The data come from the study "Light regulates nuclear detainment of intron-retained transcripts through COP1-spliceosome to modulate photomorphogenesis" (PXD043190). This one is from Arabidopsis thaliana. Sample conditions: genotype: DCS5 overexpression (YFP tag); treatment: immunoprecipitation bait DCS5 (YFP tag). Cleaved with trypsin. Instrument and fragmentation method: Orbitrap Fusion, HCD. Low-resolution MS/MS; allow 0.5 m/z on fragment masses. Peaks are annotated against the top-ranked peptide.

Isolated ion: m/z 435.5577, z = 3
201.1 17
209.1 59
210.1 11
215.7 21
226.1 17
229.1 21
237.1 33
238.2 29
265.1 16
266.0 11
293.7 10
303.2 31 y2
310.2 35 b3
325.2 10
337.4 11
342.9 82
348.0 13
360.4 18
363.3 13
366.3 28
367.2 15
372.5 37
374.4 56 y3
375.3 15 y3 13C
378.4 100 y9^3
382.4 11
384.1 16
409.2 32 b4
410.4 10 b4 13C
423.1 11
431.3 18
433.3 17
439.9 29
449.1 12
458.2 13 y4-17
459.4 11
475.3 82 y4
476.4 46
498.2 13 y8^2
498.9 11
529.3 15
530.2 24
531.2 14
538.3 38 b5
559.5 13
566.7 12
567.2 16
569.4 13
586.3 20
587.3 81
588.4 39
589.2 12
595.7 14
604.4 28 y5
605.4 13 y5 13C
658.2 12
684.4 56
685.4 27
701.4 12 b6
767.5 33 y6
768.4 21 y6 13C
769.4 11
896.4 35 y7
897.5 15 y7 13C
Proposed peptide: TAHVEYETAKR 99%
Mods: none
Formula: C56H89N17O19
Theoretical neutral mass: 1303.6521 Da
Bond coverage: 8 of 10
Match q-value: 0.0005
Cleavage: one end was not made by the enzyme